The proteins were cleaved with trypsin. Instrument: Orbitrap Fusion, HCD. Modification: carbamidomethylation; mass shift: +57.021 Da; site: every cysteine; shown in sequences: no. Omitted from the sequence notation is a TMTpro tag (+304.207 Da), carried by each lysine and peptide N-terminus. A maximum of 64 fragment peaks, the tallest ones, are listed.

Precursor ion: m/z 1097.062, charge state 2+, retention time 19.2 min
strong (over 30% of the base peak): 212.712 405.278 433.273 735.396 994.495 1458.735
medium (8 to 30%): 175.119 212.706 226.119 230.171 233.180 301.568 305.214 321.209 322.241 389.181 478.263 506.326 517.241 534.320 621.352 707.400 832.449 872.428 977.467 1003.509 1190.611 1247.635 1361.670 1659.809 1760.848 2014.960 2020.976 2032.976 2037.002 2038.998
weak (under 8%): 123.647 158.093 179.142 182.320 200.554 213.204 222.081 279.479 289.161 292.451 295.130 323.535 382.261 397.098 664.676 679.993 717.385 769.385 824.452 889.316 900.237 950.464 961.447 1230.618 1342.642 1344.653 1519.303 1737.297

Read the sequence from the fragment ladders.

The precursor appears at m/z 1097.062 with charge 2+; its neutral mass is 2192.109 Da.

The y series goes from the C-terminus, and its starting value is water plus a proton (19.018):
y1 175.119: +156.101 = R
y? 478.263: +303.144 = perhaps M(+15.99) + R (order unknown)
y? 769.385: +291.122 = perhaps Q + Y (order unknown)
y? 994.495: +225.110 = perhaps P + Q (order unknown)
y? 1190.611: +196.116 = perhaps P + V (order unknown)
y? 1247.635: +57.024 = G
y? 1361.670: +114.035 = N
y? 1458.735: +97.065 = P
y? 1659.809: +201.074 = perhaps N + S (order unknown)
y? 1760.848: +101.039 = T
MH+ minus the last y ion: 432.27 = Q with the terminal +304.21

In the b series, reading runs from the N-terminus and begins at a proton (1.007):
b1 433.273: +432.266 = Q with the terminal +304.21
b2 534.320: +101.047 = T
b3 621.352: +87.032 = S
b4 735.396: +114.044 = N
b5 832.449: +97.053 = P
b7 1003.509: +171.060 = perhaps G + N (order unknown)

Putting the steps together: QTSNPNG[gap 196.116][gap 225.110][gap 291.122][gap 303.144]R. This is not a full sequence.

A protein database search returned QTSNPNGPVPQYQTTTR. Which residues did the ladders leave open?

The gap of 196.116 is PV, calculated 196.121.
The gap of 225.110 is PQ, calculated 225.111.
The gap of 291.122 is YQ, calculated 291.122.
The gap of 303.144 is TTT, calculated 303.143.
The whole peptide comes to 2192.115 Da, against 2192.109 measured.

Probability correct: 99%
What each peak is: 175.119 y(1); 478.263 y(4); 769.385 y(6); 994.495 y(8); 1190.611 y(10); 1247.635 y(11); 1361.670 y(12); 1458.735 y(13); 1659.809 y(15); 1760.848 y(16); 433.273 b(1); 534.320 b(2); 621.352 b(3); 735.396 b(4); 832.449 b(5); 1003.509 b(7); 158.093 y(1)-NH3; 977.467 y(8)-NH3; 1230.618 y(11)-NH3; 1344.653 y(12)-NH3; 717.385 b(4)-H2O; 405.278 a(1); 506.326 a(2); 707.400 a(4); 226.119 PQ internal; 389.181 PQY internal; 517.241 PQYQ internal; 305.214 cleaved tag